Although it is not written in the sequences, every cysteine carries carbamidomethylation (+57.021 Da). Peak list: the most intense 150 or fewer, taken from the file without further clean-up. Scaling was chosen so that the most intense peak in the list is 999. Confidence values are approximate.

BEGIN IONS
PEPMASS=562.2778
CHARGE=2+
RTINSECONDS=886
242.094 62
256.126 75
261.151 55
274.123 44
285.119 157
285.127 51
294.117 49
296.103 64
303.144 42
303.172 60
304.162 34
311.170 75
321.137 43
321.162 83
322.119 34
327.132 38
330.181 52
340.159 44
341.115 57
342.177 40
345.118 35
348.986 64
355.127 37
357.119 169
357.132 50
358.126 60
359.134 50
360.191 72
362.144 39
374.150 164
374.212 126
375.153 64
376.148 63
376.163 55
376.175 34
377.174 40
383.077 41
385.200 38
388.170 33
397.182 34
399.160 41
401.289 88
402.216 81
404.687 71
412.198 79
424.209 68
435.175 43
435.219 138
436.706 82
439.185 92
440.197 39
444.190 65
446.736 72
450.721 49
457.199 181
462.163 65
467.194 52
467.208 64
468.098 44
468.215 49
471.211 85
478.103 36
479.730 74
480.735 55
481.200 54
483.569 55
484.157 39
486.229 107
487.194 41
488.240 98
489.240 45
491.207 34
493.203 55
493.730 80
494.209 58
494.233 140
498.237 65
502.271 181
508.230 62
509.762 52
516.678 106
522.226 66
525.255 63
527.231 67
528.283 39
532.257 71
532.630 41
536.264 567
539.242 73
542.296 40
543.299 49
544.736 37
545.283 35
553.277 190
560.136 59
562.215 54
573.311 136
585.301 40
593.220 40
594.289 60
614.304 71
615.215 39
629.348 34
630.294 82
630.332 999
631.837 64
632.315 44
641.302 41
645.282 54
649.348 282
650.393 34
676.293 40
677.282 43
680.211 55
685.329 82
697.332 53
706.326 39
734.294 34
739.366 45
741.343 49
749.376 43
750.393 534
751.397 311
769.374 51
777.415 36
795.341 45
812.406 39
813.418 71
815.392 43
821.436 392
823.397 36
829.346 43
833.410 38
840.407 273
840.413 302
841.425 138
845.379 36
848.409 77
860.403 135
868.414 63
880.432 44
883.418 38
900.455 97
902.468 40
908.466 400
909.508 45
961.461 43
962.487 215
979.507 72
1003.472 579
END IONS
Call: SGASATITSSGGK (secure)
Precursor error: -9.5 ppm | Intensity explained: 27% | Species: Caulobacter vibrioides | Peptide ends: one end was not made by the enzyme | Order taken from the database: S1-G2, G11-K13
Fragment annotation:
y6	536.264
y8	750.393
y10	908.466
y9	821.436
y8 isotope	751.397
y7	649.348
y11-NH3	962.487
parent-H2O++	553.277
b6-H2O	457.199
b4-H2O	285.119
y5	435.219
y9-H2O++	402.216
y11	979.507
y3	261.151
y4-H2O	330.181
y12-H2O++	509.762
y7-NH3	632.315

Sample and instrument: Organism of origin: Caulobacter vibrioides NA1000. Conditions of this sample: strain: NA1000; medium: PYE. Enzymatic digestion was performed using trypsin. The mass spectrometer used for acquisition was timsTOF Pro.